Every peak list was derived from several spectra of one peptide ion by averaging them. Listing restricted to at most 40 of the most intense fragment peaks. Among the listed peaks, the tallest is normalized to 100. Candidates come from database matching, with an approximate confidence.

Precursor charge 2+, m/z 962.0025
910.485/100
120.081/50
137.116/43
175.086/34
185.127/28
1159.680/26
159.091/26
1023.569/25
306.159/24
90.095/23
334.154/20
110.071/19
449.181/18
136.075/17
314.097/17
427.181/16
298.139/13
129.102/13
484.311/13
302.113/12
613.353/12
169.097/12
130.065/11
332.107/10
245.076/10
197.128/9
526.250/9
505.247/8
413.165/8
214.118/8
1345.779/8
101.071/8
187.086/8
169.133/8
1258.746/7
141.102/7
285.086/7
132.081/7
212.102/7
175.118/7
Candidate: FWDESVK(+8)IPAEEVTVR(+10)
Estimated confidence: 99%
Alternatives: n/a
PTMs: a heavy SILAC label on K7 and a heavy SILAC label on R16
Formula: C75[13C]12H133N15[15N]6O27
Calculated monoisotopic mass: 1921.9904 Da
Intensity explained: 65%
Bonds covered: 10 of 15
Protein match: Argininosuccinate synthase (argG, P0A6E4)
Fragment annotation: 910.485 = y8, 120.081 = imm(F), 185.127 = y1, 1159.680 = y10, 159.091 = imm(W), 1023.569 = y9, 306.159 = a2, 334.154 = b2, 449.181 = b3, 314.097 = int. DES-H2O, 427.181 = int. PAEE, 298.139 = int. PAE, 484.311 = y4, 302.113 = int. WD, 613.353 = y5, 169.097 = int. PA, 332.107 = int. DES, 245.076 = int. DE, 526.250 = int. PAEEV, 1345.779 = y12, 1258.746 = y11, 141.102 = int. PA-CO

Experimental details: In terms of species, the sample is from Escherichia coli. Tandem mass spectra were obtained by HCD.